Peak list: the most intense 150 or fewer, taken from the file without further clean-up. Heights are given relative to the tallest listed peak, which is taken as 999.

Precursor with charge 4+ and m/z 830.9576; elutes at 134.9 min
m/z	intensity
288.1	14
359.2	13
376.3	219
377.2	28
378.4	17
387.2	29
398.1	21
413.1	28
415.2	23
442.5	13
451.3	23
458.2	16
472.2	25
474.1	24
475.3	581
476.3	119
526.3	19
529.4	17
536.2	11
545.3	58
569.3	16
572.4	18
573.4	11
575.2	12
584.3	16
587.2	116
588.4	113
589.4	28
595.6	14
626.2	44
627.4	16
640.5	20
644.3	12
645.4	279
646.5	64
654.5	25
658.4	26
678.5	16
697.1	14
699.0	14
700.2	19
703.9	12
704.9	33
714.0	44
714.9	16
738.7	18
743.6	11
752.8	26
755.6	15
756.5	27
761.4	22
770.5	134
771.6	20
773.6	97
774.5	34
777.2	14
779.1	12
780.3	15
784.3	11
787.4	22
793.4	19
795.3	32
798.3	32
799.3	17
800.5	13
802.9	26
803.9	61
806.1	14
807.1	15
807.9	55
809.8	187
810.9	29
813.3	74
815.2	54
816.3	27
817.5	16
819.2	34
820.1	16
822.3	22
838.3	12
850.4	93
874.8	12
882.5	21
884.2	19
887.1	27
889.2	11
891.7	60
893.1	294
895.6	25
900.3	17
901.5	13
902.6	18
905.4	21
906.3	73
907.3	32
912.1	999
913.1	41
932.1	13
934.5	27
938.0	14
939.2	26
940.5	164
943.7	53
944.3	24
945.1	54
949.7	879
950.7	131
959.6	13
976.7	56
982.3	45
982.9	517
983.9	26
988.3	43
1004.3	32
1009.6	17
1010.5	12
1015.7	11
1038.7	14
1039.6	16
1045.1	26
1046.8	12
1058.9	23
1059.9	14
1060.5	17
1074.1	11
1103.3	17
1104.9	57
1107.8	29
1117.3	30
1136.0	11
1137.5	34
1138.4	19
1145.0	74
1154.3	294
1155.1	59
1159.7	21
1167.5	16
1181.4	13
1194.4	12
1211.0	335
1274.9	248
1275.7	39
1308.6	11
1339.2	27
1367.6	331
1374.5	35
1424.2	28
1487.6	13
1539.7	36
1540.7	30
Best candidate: STGLILDSGATHTTAIPVHDGYVLQQGIVK(tmt) (confidence 0.98)
Modified residues: a TMT 6/10/11-plex tag on K30
Calculated monoisotopic mass: 3319.7979 Da
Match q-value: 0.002
Protein's organism: Homo sapiens
Precursor neutral mass: 3319.801 Da
Stretches of unproven order: S1-I5, L6-S8, G9-A15, P17-V23
Interpreted peaks:
m/z 376.3: y1
m/z 377.2: y1 13C
m/z 387.2: y5 2+
m/z 451.3: y6 2+
m/z 472.2: b5
m/z 475.3: y2
m/z 476.3: y2 13C
m/z 588.4: y3
m/z 589.4: y3 13C
m/z 645.4: y4
m/z 646.5: y4 13C
m/z 714.0: b15 2+
m/z 770.5: b16 2+
m/z 773.6: y5
m/z 774.5: y5 13C
m/z 787.4: b8
m/z 809.8: b17-H2O 2+
m/z 850.4: b25 3+
m/z 893.1: b26 3+
m/z 912.1: b27 3+
m/z 949.7: b28 3+
m/z 1154.3: b23 2+
m/z 1211.0: b24 2+
m/z 1274.9: b25 2+
m/z 1367.6: b27 2+

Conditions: Sample from Homo sapiens. Sample conditions: run type: fraction series; strain: Jurkat; material: cells; health: T-cell acute lymphoblastic leukemia cell line; time: 4 hours; tmt channels: vehicle (DMSO) x3, ALV1 1 µM, ALV2 1 µM; fraction: 1. Digestion: trypsin. Setup: Orbitrap Fusion Lumos, CID. Fragments were measured at unit resolution, so match them within 0.5 m/z.